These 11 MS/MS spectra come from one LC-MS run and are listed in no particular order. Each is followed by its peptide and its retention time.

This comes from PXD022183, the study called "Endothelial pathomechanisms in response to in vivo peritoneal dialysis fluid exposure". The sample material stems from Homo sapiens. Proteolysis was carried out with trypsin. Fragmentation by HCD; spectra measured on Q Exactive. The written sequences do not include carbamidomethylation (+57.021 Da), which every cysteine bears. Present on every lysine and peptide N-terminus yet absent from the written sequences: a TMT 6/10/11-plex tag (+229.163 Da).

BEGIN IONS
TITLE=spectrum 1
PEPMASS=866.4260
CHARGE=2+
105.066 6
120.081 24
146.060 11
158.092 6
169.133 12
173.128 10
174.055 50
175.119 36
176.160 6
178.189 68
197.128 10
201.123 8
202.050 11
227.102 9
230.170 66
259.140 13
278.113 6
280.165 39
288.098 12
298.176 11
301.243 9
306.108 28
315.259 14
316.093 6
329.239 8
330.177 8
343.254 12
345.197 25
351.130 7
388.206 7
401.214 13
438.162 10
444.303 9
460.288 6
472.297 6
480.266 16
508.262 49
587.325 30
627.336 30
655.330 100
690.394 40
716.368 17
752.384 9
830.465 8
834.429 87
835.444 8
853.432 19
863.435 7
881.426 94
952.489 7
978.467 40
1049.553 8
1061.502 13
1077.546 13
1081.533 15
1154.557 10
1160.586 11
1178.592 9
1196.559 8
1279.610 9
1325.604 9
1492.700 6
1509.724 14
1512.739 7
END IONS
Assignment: LEDEFDM(ox)FALTR, probability 99%
Fragment matches: immonium F (120.081) | y1-NH3 (158.092) | y1 (175.119) | whole tag (230.170) | y2-NH3 (259.140) | a1 (315.259) | b1 (343.254) | a2 (444.303) | y4 (460.288) | b2 (472.297) | b3 (587.325) | y6-CH4SO (690.394) | b4 (716.368) | prec-CH4SO²⁺ (834.429) | a5 (835.444) | b5 (863.435) | y8-CH4SO (952.489) | b6 (978.467) | b7-CH4SO (1061.502) | y9-CH4SO (1081.533) | y10-CH4SO (1196.559) | b9-CH4SO (1279.610) | b9-H2O (1325.604)
Elution time: 97.9 minutes

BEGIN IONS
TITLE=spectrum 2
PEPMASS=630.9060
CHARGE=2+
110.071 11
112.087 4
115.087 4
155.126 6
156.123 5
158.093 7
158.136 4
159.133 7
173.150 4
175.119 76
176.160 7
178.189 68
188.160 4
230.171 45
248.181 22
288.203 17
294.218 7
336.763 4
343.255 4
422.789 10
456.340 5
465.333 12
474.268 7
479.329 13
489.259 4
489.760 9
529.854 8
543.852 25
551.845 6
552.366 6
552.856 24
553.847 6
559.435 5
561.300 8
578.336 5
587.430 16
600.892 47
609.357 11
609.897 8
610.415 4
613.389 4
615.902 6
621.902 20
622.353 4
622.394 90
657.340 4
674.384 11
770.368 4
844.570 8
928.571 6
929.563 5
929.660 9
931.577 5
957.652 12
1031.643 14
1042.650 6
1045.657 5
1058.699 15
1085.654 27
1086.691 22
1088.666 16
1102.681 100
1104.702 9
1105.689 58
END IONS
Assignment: KLSGLER, probability 95%
Fragment matches: immonium R-NH3 (112.087) | y1-NH3 (158.093) | y1 (175.119) | whole tag (230.171) | b4²⁺ (422.789) | y4 (474.268) | b5²⁺ (479.329) | b6²⁺ (543.852) | a1 (559.435) | y5 (561.300) | b1 (587.430) | prec-H2O²⁺ (621.902) | prec-NH3²⁺ (622.394) | y6 (674.384) | b4 (844.570) | a5 (929.660) | b5 (957.652) | a6 (1058.699) | b6 (1086.691)
Elution time: 50.9 minutes

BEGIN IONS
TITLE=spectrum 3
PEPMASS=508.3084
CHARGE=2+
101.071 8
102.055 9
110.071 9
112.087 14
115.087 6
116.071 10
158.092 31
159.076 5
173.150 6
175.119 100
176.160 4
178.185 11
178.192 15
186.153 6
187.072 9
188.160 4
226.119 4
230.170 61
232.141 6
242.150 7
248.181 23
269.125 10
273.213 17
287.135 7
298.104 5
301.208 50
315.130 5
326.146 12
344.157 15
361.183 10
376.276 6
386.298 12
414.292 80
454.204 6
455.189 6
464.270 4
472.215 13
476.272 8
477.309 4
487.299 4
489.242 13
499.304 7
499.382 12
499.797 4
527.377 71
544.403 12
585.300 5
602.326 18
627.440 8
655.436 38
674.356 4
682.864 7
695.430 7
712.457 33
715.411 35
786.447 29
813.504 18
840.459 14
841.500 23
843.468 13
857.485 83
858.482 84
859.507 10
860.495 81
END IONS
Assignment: ALLQGER, probability 99%
Fragment matches: immonium Q (101.071) | immonium E (102.055) | immonium R-NH3 (112.087) | y1-NH3 (158.092) | internal GE-CO (159.076) | y1 (175.119) | internal GE (187.072) | whole tag (230.170) | internal LQ (242.150) | a1 (273.213) | y2-NH3 (287.135) | b1 (301.208) | internal QGE (315.130) | y3-NH3 (344.157) | y3 (361.183) | a2 (386.298) | b2 (414.292) | y4-NH3 (472.215) | y4 (489.242) | prec-H2O²⁺ (499.304) | a3 (499.382) | prec-NH3²⁺ (499.797) | b3 (527.377) | y5-NH3 (585.300) | y5 (602.326) | a4 (627.440) | b4 (655.436) | b5-NH3 (695.430) | b5 (712.457) | y6 (715.411) | a6 (813.504) | b6 (841.500)
Elution time: 51.8 minutes

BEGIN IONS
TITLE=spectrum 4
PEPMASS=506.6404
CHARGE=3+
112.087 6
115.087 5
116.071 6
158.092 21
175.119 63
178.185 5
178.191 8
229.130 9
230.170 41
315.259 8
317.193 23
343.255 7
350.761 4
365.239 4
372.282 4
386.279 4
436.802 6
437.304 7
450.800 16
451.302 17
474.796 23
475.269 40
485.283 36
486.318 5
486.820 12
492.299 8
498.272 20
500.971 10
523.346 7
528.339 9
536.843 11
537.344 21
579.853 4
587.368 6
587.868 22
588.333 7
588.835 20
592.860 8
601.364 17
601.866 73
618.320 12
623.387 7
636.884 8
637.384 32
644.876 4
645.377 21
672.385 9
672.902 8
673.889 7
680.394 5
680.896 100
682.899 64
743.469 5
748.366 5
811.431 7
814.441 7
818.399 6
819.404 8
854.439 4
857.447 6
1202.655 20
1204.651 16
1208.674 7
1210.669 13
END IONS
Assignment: LKAEATEAAR, probability 99%
Fragment matches: immonium R-NH3 (112.087) | y1-NH3 (158.092) | y1 (175.119) | y2-NH3 (229.130) | whole tag (230.170) | a1 (315.259) | y3 (317.193) | b1 (343.255) | b2²⁺ (350.761) | b3²⁺ (386.279) | b4²⁺ (450.800) | b4²⁺ M+1 (451.302) | b5²⁺ (486.318) | b6²⁺ (536.843) | y9²⁺ (588.333) | b7²⁺ (601.364) | y6 (618.320) | b8²⁺ (636.884) | y8 (818.399)
Elution time: 47.7 minutes

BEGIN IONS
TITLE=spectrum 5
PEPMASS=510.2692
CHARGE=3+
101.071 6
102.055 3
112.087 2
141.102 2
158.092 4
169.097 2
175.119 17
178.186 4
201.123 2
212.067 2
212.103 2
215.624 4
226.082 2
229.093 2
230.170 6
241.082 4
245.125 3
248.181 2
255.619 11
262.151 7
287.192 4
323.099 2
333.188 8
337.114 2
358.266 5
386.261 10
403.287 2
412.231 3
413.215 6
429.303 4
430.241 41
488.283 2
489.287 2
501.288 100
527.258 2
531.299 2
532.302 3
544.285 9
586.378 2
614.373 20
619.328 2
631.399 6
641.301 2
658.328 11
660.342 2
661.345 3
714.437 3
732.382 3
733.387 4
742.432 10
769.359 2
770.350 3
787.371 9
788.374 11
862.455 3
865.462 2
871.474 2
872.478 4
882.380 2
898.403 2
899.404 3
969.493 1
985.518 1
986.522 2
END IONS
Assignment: GVDLQENNPASR, probability 99%
Fragment matches: immonium Q (101.071) | immonium E (102.055) | immonium R-NH3 (112.087) | internal PA-CO (141.102) | y1-NH3 (158.092) | internal PA (169.097) | y1 (175.119) | internal NP (212.103) | y4²⁺ (215.624) | internal NN (229.093) | whole tag (230.170) | y2-NH3 (245.125) | y2 (262.151) | b1 (287.192) | y3 (333.188) | a2 (358.266) | b2 (386.261) | y4-H2O (412.231) | y4-NH3 (413.215) | y4 (430.241) | b3 (501.288) | y5-NH3 (527.258) | y5 (544.285) | a4 (586.378) | b4 (614.373) | y6-NH3 (641.301) | y6 (658.328) | a5 (714.437) | b5 (742.432) | y7-H2O (769.359) | y7-NH3 (770.350) | y7 (787.371) | b6 (871.474) | y8-NH3 (898.403) | b7 (985.518)
Elution time: 47.0 minutes

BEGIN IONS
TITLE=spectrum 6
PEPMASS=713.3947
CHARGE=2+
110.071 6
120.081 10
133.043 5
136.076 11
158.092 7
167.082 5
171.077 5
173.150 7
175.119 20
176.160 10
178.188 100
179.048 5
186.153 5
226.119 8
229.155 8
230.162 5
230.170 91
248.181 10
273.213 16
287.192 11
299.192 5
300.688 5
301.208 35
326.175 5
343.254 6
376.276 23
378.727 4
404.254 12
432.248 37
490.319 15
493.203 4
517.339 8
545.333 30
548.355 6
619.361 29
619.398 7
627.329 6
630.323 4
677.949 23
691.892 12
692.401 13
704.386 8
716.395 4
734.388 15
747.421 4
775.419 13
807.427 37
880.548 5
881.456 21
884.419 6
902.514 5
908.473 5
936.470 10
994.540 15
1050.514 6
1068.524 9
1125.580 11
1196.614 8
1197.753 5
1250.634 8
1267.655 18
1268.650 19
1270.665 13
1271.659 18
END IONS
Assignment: AMLFDENK, probability 99%
Fragment matches: immonium F (120.081) | whole tag (230.170) | a1 (273.213) | b1 (301.208) | y1 (376.276) | a2 (404.254) | b2 (432.248) | y2 (490.319) | a3 (517.339) | b3 (545.333) | y3 (619.361) | b4 (692.401) | prec-H2O²⁺ (704.386) | y4 (734.388) | b5 (807.427) | y5 (881.456) | a6 (908.473) | b6 (936.470) | y6 (994.540) | b7 (1050.514) | y7 (1125.580)
Elution time: 79.2 minutes

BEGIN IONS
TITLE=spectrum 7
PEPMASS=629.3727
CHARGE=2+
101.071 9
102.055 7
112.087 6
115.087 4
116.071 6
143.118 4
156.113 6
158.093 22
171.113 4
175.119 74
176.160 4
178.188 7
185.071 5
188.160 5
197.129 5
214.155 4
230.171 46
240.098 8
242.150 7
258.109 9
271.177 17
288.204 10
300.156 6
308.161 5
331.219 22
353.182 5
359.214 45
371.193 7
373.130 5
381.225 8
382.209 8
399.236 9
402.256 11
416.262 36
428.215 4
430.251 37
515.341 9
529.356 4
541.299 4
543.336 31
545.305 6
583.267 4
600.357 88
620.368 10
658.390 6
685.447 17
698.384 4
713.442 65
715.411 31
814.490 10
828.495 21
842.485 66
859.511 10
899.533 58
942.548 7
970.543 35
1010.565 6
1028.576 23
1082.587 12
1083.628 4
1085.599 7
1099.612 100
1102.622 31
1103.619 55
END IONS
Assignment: EALGLEQLR, probability 99%
Fragment matches: immonium Q (101.071) | immonium E (102.055) | immonium R-NH3 (112.087) | internal LG-CO (143.118) | y1-NH3 (158.093) | internal LG (171.113) | y1 (175.119) | internal QL-CO (214.155) | whole tag (230.171) | internal EQ-H2O (240.098) | internal QL (242.150) | internal EQ (258.109) | y2-NH3 (271.177) | y2 (288.204) | internal GLE (300.156) | a1 (331.219) | internal LEQ-H2O (353.182) | b1 (359.214) | internal LEQ (371.193) | y3-NH3 (399.236) | a2 (402.256) | y3 (416.262) | internal GLEQ (428.215) | b2 (430.251) | a3 (515.341) | b3 (543.336) | y4 (545.305) | b4 (600.357) | prec-H2O²⁺ (620.368) | y5 (658.390) | a5 (685.447) | y6-NH3 (698.384) | b5 (713.442) | y6 (715.411) | a6 (814.490) | y7 (828.495) | b6 (842.485) | y8 (899.533) | a7 (942.548) | b7 (970.543) | b8 (1083.628)
Elution time: 73.6 minutes

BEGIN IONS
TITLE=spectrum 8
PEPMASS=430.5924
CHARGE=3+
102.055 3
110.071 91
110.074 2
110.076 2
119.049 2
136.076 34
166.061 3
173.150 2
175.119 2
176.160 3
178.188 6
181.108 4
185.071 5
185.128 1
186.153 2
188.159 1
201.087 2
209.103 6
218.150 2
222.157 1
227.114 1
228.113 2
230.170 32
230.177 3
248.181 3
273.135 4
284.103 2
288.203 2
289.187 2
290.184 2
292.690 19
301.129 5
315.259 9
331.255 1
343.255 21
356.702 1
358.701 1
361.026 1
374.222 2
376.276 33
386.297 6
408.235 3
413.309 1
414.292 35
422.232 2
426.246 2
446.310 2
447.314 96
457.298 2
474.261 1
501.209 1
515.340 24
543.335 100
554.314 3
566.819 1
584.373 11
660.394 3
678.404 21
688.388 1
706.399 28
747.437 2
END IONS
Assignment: LAEYHAK, probability 99%
Fragment matches: immonium E (102.055) | immonium H (110.071) | immonium Y (136.076) | internal HA-CO (181.108) | internal AE (201.087) | internal HA (209.103) | whole tag (230.170) | internal YH-CO (273.135) | y3²⁺ (292.690) | internal YH (301.129) | a1 (315.259) | b1 (343.255) | y4²⁺ (374.222) | y1 (376.276) | a2 (386.297) | b2 (414.292) | b5²⁺ (422.232) | y2 (447.314) | y6²⁺ (474.261) | internal AEYH (501.209) | a3 (515.340) | b3 (543.335) | y3 (584.373) | a4 (678.404) | b4-H2O (688.388) | b4 (706.399) | y4 (747.437)
Elution time: 48.8 minutes

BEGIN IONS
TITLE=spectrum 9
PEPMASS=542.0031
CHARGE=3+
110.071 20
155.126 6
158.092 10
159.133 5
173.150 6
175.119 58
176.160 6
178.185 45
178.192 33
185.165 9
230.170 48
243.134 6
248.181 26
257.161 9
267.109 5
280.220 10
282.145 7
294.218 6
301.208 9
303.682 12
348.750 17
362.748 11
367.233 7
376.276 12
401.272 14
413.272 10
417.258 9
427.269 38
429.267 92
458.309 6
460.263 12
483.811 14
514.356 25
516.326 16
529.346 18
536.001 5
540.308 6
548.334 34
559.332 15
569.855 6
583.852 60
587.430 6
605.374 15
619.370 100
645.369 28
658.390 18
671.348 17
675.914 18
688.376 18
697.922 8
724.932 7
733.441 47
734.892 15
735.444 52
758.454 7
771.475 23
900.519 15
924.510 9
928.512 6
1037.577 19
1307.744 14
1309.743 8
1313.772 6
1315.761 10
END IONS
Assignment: KHEIEAAIVR, probability 99%
Fragment matches: immonium H (110.071) | y1-NH3 (158.092) | y1 (175.119) | whole tag (230.170) | y2-NH3 (257.161) | b1²⁺ (294.218) | b2²⁺ (362.748) | b3²⁺ (427.269) | y4 (458.309) | b4²⁺ (483.811) | y5 (529.346) | prec-H2O³⁺ (536.001) | b5²⁺ (548.334) | b6²⁺ (583.852) | b1 (587.430) | b7²⁺ (619.370) | y6 (658.390) | b8²⁺ (675.914) | y7 (771.475) | y8 (900.519) | y9 (1037.577)
Elution time: 54.7 minutes

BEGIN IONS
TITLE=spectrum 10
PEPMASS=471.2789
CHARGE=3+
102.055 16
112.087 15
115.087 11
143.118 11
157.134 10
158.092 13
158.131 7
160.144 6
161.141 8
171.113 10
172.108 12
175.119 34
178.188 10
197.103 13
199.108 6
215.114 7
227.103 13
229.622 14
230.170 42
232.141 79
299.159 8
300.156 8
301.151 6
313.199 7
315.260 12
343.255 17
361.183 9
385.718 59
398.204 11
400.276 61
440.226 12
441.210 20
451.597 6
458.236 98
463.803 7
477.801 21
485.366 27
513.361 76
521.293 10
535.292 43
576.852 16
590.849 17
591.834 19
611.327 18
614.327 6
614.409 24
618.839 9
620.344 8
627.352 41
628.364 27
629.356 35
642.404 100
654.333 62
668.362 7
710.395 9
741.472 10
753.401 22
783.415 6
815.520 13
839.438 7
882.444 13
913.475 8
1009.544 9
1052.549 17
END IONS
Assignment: LGLEVGRPEGR, probability 99%
Fragment matches: immonium E (102.055) | immonium R-NH3 (112.087) | internal GL-CO (143.118) | y1-NH3 (158.092) | internal GL (171.113) | y1 (175.119) | internal PE-CO (199.108) | y2-NH3 (215.114) | internal PE (227.103) | y4²⁺ (229.622) | whole tag (230.170) | y2 (232.141) | y5-NH3²⁺ (299.159) | internal GLE (300.156) | internal VGR (313.199) | a1 (315.260) | b1 (343.255) | y3 (361.183) | y7²⁺ (385.718) | b2 (400.276) | y4-H2O (440.226) | y4-NH3 (441.210) | y4 (458.236) | b7²⁺ (477.801) | a3 (485.366) | b3 (513.361) | y10²⁺ (535.292) | b9²⁺ (590.849) | a4 (614.409) | b4 (642.404) | y6-NH3 (654.333) | b5 (741.472) | y7-NH3 (753.401) | y8-NH3 (882.444) | y10-NH3 (1052.549)
Elution time: 59.3 minutes

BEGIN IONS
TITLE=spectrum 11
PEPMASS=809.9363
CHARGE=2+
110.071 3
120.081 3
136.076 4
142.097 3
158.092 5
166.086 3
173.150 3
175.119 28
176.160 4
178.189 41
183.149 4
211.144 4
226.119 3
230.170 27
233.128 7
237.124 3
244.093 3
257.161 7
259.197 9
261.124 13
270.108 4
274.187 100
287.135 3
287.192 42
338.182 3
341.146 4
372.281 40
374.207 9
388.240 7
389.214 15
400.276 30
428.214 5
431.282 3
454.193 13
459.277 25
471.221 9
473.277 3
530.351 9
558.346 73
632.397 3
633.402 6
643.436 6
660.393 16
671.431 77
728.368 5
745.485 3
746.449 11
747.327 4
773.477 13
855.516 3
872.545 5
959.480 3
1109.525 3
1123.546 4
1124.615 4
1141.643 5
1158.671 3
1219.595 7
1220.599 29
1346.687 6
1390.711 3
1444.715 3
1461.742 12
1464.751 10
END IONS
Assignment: GLPYLVNEDDVR, probability 99%
Fragment matches: immonium Y (136.076) | y1-NH3 (158.092) | y1 (175.119) | internal LP-CO (183.149) | internal LP (211.144) | whole tag (230.170) | internal PY-CO (233.128) | internal NE (244.093) | y2-NH3 (257.161) | a1 (259.197) | internal PY (261.124) | y2 (274.187) | b1 (287.192) | a2 (372.281) | internal LPY (374.207) | y3 (389.214) | b2 (400.276) | internal PYLV (473.277) | a4 (632.397) | b4 (660.393) | a5 (745.485) | y6 (747.327) | b5 (773.477) | b6 (872.545) | y8 (959.480) | y10 (1219.595)
Elution time: 82.9 minutes